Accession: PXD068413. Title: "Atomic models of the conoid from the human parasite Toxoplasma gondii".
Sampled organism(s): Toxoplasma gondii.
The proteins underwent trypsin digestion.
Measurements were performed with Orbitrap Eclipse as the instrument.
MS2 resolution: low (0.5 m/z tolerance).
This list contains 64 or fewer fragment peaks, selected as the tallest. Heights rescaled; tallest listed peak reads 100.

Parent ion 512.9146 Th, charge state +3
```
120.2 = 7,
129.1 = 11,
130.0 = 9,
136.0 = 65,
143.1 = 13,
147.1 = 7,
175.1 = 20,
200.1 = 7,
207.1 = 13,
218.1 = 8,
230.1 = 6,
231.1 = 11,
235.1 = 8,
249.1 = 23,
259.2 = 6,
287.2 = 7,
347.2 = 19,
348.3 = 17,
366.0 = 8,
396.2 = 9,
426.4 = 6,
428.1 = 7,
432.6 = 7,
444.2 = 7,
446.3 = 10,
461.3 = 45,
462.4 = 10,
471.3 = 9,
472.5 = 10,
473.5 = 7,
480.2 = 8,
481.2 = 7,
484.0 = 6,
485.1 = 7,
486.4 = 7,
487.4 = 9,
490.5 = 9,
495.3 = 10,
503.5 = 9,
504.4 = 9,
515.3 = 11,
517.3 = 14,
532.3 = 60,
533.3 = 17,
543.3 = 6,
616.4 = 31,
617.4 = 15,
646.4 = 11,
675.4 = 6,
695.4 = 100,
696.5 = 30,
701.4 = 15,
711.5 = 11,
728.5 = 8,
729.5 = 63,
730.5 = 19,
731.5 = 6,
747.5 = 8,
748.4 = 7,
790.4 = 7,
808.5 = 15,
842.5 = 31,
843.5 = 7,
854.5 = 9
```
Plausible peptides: {"KDGEGELIYANGDR": "99%"}
Modified residues: none; Chemical formula: C64H101N19O25; Calculated mass: 1535.7216 Da; Error: +0.2 ppm; Matched intensity: 61%; Backbone bonds with an ion: 8 of 13; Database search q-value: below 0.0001; Species: Toxoplasma gondii; Precursor neutral mass: 1535.722 Da; Order not shown by the fragments: K1-G5, G12-D13
Matched peaks: 136.0: imm Y, 175.1: y1, 347.2: y3, 444.2: y4-NH3, 461.3: y4, 462.4: y4 iso1, 487.4: b5, 503.5: b9^2, 515.3: y5-NH3, 532.3: y5, 533.3: y5 iso1, 616.4: b6, 617.4: b6 iso1, 695.4: y6, 696.5: y6 iso1, 711.5: b7-H2O, 729.5: b7, 730.5: b7 iso1, 808.5: y7, 842.5: b8, 843.5: b8 iso1